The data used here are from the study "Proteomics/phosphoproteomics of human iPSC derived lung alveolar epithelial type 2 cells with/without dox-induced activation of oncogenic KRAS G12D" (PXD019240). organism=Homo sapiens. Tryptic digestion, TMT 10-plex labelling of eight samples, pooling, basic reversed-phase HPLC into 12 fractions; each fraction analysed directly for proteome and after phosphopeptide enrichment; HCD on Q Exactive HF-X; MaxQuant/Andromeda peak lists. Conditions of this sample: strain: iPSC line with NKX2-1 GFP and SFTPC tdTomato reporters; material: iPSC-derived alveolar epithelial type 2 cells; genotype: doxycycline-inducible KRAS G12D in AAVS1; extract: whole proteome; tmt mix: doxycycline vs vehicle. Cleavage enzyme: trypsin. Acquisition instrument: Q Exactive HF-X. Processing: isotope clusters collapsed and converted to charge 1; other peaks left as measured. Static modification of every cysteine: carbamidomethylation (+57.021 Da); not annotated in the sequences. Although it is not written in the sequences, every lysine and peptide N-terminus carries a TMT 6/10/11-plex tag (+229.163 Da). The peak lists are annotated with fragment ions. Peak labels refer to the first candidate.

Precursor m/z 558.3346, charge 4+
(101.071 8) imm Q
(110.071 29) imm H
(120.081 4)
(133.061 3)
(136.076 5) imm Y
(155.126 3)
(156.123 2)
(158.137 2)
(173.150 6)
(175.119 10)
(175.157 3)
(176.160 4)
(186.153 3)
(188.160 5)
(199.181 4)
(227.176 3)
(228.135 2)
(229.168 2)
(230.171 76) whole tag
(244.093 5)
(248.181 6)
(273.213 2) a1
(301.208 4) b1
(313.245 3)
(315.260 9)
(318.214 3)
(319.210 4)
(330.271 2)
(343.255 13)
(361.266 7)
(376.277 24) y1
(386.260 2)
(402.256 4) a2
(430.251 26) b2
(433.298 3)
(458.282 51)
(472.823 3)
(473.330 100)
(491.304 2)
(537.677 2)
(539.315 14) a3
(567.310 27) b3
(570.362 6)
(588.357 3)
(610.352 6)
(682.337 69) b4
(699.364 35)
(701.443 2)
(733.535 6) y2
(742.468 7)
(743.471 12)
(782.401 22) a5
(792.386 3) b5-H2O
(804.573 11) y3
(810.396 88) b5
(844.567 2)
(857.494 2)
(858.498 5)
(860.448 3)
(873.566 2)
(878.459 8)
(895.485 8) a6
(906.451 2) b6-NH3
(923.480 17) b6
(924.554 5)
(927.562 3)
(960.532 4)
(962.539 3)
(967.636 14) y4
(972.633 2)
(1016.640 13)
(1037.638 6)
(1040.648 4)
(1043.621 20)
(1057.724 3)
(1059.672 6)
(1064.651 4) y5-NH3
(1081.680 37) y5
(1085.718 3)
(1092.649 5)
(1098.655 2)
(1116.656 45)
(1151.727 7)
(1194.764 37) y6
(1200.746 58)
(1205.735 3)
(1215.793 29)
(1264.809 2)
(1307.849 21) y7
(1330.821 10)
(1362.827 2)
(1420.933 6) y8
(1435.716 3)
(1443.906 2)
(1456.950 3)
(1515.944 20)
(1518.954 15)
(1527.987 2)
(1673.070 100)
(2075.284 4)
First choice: AEHDQLLLNYAKK
Chance of being right: 99%
Formula: C93[13C]12H171N22[15N]3O27
Precursor error: +0.1 ppm
Matched intensity: 43%
Cleavages seen: 12 of 12
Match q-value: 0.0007
From protein: Lamin-B1 (LMNB1, P20700)
Location: 112-124
Stretches of unproven order: none